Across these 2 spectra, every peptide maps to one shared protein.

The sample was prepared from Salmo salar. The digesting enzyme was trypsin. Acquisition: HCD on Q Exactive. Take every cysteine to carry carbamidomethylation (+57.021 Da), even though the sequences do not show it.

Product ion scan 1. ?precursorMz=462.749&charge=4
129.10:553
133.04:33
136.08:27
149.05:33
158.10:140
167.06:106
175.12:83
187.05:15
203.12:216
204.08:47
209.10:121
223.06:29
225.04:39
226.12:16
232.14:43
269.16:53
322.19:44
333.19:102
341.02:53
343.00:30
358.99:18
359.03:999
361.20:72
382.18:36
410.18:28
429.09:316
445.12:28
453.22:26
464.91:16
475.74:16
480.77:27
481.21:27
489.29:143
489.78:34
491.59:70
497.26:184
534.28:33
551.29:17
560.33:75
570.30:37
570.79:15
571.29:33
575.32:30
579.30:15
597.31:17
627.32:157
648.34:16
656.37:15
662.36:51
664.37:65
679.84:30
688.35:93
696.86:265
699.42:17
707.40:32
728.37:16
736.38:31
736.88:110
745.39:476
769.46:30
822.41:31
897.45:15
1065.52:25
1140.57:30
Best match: MVKPPRLFGCSNKTGR [confident, 99%]
Fragment ions:
  133.04 imm. C(cam)
  175.12 y1
  203.12 a2
  232.14 y2
  333.19 y3
  464.91 y12+++
  497.26 y13+++
  575.32 y5
  648.34 y11++
  662.36 y6
  688.35 y12-NH3++
  696.86 y12++
  736.38 y13-H2O++
  736.88 y13-NH3++
  745.39 y13++

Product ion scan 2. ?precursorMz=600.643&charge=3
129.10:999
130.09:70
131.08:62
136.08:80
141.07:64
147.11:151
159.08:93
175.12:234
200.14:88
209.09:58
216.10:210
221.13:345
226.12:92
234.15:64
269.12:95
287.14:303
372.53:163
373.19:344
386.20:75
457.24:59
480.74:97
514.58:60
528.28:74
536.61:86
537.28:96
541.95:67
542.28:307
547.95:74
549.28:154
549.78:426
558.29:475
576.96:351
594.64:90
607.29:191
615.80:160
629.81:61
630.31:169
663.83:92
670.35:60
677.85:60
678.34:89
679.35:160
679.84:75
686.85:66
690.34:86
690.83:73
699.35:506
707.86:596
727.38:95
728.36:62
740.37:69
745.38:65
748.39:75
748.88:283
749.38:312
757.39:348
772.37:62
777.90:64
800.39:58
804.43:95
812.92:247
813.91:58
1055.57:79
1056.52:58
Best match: ASQVAIDVRDNERNGR [confident, 99%]
Fragment ions:
  131.08 a2
  141.07 b2-H2O
  159.08 b2
  175.12 y1
  216.10 internal SQ
  269.12 b3-H2O
  287.14 b3
  373.19 y6++
  386.20 b4
  457.24 b5
  528.28 b10++
  547.95 y14+++
  549.28 y9-H2O++
  549.78 y9-NH3++
  558.29 y9++
  576.96 y15+++
  594.64 p-H2O+++
  607.29 y10-NH3++
  615.80 y10++
  663.83 y11-NH3++
  699.35 y12-NH3++
  707.86 y12++
  745.38 y6
  748.39 y13-H2O++
  748.88 y13-NH3++
  749.38 y13-NH3++ M+1
  757.39 y13++
  812.92 y14-NH3++
  1055.57 b10

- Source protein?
  Macrophage-capping protein (LOC106560322, A0A1S3KJ37).

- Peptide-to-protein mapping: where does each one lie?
  ASQVAIDVRDNERNGR (184-199), MVKPPRLFGCSNKTGR (605-620).

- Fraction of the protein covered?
  32 of 721 residues covered (4%).